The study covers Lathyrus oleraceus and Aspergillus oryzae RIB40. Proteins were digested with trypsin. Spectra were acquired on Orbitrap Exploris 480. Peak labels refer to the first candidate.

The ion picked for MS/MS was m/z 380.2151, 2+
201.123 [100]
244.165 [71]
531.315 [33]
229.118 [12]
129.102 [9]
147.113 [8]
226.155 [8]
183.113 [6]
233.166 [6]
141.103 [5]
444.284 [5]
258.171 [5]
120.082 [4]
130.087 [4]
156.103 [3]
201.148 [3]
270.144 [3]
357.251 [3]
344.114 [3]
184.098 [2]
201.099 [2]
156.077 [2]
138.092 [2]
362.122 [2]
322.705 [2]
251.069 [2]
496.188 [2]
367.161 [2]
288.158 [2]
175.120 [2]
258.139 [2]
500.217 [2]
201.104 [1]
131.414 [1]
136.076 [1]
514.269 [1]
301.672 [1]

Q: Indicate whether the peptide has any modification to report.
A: Negative.

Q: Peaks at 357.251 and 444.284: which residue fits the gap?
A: Gap 87.033: serine (S), residue mass 87.032.

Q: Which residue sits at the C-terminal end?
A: The residue is lysine (K).

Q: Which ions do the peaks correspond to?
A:
147.113 → y1 +K
244.165 → y2 +P
357.251 → y3 +I
444.284 → y4 +S
531.315 → y5 +S
322.705 → y6(2+) +L
229.118 → b2 +DL
129.102 → y1-H2O
130.087 → y1-NH3
226.155 → y2-H2O
201.123 → a2
288.158 → a3

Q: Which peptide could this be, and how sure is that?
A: DLSSIPK, probability 0.99

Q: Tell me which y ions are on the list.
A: y1, y2, y3, y4, y5 and y6.